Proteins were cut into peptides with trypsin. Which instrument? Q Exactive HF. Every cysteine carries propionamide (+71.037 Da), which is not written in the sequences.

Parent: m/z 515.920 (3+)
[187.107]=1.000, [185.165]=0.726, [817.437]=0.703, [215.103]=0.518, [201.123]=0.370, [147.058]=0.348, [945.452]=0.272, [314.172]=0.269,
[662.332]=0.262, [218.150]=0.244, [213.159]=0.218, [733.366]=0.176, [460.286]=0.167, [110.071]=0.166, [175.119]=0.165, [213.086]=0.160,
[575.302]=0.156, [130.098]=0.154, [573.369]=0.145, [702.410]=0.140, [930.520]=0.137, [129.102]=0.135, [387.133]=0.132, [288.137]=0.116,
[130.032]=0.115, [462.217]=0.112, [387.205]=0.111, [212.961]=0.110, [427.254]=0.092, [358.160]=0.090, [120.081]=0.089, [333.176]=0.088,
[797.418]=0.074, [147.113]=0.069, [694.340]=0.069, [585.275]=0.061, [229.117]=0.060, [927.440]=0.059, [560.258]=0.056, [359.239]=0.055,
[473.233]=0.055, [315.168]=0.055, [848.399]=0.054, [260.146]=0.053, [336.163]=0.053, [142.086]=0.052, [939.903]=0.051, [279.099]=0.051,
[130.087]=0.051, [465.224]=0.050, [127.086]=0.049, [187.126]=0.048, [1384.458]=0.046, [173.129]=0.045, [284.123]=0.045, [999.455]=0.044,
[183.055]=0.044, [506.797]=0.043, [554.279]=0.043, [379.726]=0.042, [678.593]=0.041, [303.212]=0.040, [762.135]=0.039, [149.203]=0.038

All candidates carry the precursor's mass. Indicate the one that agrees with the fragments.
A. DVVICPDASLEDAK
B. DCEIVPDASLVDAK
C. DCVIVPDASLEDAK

A, sequence DVVICPDASLEDAK. Matched ions (b and y): 14 for A, 3 for B and 10 for C.

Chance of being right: 99%
Fragment matches: 129.102 is y1-H2O | 130.087 is y1-NH3 | 147.113 is y1 | 187.107 is a2 | 201.123 is y2-NH3 | 213.086 is int PD | 215.103 is b2 | 218.150 is y2 | 284.123 is int PDA | 288.137 is int IC | 314.172 is b3 | 315.168 is y3-H2O | 333.176 is y3 | 358.160 is int LED | 387.133 is int CPD | 387.205 is int VIC | 427.254 is b4 | 462.217 is y4 | 473.233 is y9++ | 560.258 is y10++ | 575.302 is y5 | 662.332 is y6 | 733.366 is y7 | 848.399 is y8 | 927.440 is y9-H2O | 945.452 is y9
Probably co-isolated: VLDELTLAR (2+), giving 175.119 is y1 | 213.159 is b2 | 359.239 is y3 | 460.286 is y4 | 573.369 is y5 | 702.410 is y6 | 817.437 is y7 | 930.520 is y8